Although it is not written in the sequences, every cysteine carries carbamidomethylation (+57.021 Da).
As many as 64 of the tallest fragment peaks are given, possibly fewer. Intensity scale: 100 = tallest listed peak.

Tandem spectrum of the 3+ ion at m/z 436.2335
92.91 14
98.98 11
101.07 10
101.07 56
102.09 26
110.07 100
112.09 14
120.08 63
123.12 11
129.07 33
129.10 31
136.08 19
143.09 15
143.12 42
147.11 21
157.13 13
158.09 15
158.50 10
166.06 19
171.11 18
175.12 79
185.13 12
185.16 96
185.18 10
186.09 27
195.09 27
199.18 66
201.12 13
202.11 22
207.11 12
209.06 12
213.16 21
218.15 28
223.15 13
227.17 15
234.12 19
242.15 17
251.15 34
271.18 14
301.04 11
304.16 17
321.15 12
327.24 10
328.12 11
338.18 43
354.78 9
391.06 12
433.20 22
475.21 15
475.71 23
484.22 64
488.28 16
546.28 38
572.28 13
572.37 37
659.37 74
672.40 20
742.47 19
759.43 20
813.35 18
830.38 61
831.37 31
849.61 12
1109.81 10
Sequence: LIIHGSNSFYR, confident, 99%
Mods: none; Mass error: -3.3 ppm; Backbone bonds with an ion: 6 of 10; From protein: DUF3386 family protein (NITMOv2_2388, A0A0K2GCX5); Protein's organism: Nitrospira moscoviensis; Precursor neutral mass: 1305.679 Da; Order not shown by the fragments: G5-N7, S8-F9
Annotation: immonium H = 110.07 | immonium R-NH3 = 112.09 | immonium F = 120.08 | immonium Y = 136.08 | y1-NH3 = 158.09 | y1 = 175.12 | a2 = 199.18 | b2 = 227.17 | y2-NH3 = 321.15 | y2 = 338.18 | y8-H2O²⁺ = 475.21 | y8²⁺ = 484.22 | y4 = 572.28 | y7-NH3 = 813.35 | y7 = 830.38

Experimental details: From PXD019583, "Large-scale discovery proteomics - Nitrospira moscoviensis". Species sampled: Nitrospira moscoviensis. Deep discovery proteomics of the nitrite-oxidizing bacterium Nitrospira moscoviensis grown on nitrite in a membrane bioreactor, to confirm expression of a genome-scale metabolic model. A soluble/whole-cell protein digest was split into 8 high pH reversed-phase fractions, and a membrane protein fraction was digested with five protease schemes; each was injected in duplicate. Sample details: run type: fraction series; strain: M-1; genome: NZ_CP011801.1; material: cells; medium: NOB mineral salts medium with nitrite; setting: membrane bioreactor, steady state; extract: soluble protein fraction, high pH reversed-phase fractionated; fraction: high pH fraction 8. Digestion enzyme: trypsin. Acquisition was done on Q Exactive.